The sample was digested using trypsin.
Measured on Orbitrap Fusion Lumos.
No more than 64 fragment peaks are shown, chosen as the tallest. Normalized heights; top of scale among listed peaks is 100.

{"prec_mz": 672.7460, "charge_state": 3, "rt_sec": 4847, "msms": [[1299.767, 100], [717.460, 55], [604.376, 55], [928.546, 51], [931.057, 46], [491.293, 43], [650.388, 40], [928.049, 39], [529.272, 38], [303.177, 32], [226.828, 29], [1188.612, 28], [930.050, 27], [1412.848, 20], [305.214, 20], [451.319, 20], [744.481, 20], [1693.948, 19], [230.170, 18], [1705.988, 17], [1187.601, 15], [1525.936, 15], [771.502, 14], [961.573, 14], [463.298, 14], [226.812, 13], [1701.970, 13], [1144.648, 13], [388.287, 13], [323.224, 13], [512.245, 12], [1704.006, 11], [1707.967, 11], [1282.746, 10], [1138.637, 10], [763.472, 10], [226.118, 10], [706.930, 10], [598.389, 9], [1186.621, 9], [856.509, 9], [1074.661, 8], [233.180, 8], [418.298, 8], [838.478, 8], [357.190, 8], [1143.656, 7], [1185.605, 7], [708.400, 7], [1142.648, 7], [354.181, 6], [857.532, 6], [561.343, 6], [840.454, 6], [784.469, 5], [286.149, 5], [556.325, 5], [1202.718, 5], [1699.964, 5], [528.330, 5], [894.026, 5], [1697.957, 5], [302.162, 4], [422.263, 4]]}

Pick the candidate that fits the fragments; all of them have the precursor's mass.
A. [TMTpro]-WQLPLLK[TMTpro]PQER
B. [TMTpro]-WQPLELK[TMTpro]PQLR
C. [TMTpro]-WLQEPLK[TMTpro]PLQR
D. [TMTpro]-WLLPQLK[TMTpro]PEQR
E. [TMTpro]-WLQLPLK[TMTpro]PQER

D fits best.

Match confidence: 0.99
Assignments: 1299.767 = y8, 717.460 = b3, 604.376 = b2, 491.293 = b1, 650.388 = y8 2+, 529.272 = y4, 303.177 = y2, 1412.848 = y9, 305.214 = tag ion, 744.481 = b7 2+, 1525.936 = y10, 771.502 = int. PQLK[TMTpro], 961.573 = y5, 463.298 = a1, 512.245 = y4-NH3, 1282.746 = y8-NH3, 763.472 = y10 2+, 226.118 = int. PQ, 706.930 = y9 2+, 1074.661 = y6, 857.532 = b9 2+, 286.149 = y2-NH3, 1202.718 = y7